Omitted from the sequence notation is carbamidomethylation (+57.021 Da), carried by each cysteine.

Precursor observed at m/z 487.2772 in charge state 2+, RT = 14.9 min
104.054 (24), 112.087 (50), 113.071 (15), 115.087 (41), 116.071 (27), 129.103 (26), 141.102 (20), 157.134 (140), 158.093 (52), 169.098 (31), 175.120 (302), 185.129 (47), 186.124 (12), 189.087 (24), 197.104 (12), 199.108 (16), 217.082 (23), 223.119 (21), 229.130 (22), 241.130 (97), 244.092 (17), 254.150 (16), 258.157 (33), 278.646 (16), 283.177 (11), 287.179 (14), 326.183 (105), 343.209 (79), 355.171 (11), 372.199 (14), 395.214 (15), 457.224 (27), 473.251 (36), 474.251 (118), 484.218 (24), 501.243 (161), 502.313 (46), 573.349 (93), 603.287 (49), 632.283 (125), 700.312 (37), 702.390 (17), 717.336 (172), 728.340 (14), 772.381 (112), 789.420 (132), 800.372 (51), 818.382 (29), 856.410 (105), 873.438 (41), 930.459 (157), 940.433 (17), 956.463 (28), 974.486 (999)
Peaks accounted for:
ion	m/z
Imm-R-NH3	112.09
a2+	157.13
y1-NH3+	158.09
y1+	175.12
b2+	185.13
b3-H2O+	254.15
y6++	287.18
y8++	395.21
y5+	502.31
y6+	573.35
y7+	702.39
y8+	789.42
Possible sequences:
1. ALSEAGAAKR, probability 99%
Modified residues: none | Calculated mass: 972.5352 Da | Mass error: +4.7 ppm | Intensity explained: 24% | Bond coverage: 5 of 9 | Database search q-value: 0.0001 | From protein: Glucose-6-phosphate isomerase (pgi, A0A0B7H033) | Residues: 26-35 | Observed mass: 972.540 Da | Residues whose order the peaks leave open: A1-L2, G6-K9
Likely co-fragmented peptide: TRNEMPAR [z=2] - b2+ 258.16, y3+ 343.21, b3+ 372.20, y4+ 474.25, b4+ 501.24, b5+ 632.28, y6+ 717.34, b7+ 800.37, y7+ 873.44

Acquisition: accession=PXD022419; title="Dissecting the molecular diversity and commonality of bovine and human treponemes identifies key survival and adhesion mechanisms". Proteolytic enzyme: trypsin. The instrument used was Q Exactive.